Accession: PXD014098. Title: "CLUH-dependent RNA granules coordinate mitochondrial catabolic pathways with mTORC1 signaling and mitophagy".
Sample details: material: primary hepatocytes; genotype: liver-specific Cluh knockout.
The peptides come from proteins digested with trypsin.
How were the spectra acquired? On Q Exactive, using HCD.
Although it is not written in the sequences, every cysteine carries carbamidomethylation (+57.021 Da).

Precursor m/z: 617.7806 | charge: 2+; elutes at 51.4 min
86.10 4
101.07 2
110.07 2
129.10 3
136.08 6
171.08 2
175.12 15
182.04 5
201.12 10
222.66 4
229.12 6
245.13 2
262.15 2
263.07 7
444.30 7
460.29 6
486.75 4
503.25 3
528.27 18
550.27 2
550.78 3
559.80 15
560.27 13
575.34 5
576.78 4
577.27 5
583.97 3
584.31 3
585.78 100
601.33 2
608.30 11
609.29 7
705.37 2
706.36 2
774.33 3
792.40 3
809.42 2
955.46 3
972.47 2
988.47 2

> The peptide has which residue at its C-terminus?
It is arginine (R).

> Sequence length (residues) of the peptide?
9 residues in total.

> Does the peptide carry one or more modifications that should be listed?
Reportable modification: yes; oxidation on M2.

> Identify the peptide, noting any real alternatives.
1. DM(+15.99)YSYDIRR | very high

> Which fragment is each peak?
{"L/I immonium": 86.10, "Y immonium": 136.08, "y1": 175.12, "b2": 263.07, "y3": 444.30, "y7²⁺": 486.75, "y8-CH4SO²⁺": 528.27, "y8²⁺": 560.27, "p-CH4SO²⁺": 585.78, "y5-NH3": 705.37, "y6-NH3": 792.40, "y6": 809.42, "y7-NH3": 955.46}

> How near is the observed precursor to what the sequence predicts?
Referenced to the computed m/z of 617.7797, the error is +1.5 ppm.

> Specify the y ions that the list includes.
y1, y3, y6, y7 and y8.